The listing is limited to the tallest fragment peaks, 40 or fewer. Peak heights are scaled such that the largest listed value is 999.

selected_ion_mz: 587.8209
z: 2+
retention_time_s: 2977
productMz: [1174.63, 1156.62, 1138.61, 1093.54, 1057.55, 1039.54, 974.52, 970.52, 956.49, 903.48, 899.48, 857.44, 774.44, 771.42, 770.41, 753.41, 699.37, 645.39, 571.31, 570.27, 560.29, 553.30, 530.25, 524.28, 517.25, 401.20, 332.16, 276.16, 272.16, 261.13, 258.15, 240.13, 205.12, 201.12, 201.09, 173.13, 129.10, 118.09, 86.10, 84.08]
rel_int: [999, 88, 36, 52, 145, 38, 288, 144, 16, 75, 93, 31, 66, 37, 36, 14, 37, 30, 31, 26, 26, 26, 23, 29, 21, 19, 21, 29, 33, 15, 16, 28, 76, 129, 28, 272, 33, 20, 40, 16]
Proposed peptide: SLAEEKLQASV
Confidence: 99%
Modifications: none
Chemical formula: C50H87N13O19
Error: +2.7 ppm
Intensity explained: 83%
Backbone bonds with an ion: 8 of 10
Protein's organism: Homo sapiens
Observed mass: 1173.627 Da
Residues the ladder does not order: S1-L2, K6-L7
Assigned peaks:
- y1, 118.09
- y2, 205.12
- y3, 276.16
- y6, 645.39
- y7, 774.44
- y8, 903.48
- y9, 974.52
- b2, 201.12
- b3, 272.16
- b4, 401.20
- b5, 530.25
- b7, 771.42
- b8, 899.48
- b9, 970.52
- b10, 1057.55
- y3-H2O, 258.15
- b7-H2O, 753.41
- b10-H2O, 1039.54
- a2, 173.13
- precursor, 1174.63
- int(AE), 201.09
- Imm-K-NH3, 84.08
- Imm-L/I, 86.10

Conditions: This sample is of Homo sapiens origin. Recorded for this sample: run type: fraction series; strain: SK-N-MC expressing HLA-A*02:01; material: cells; health: Ewing sarcoma; treatment: untreated; extract: HLA class I peptides (bb7.2 immunoprecipitation); fraction: 7. Protease digestion: not performed. Instrument of acquisition: Orbitrap Fusion.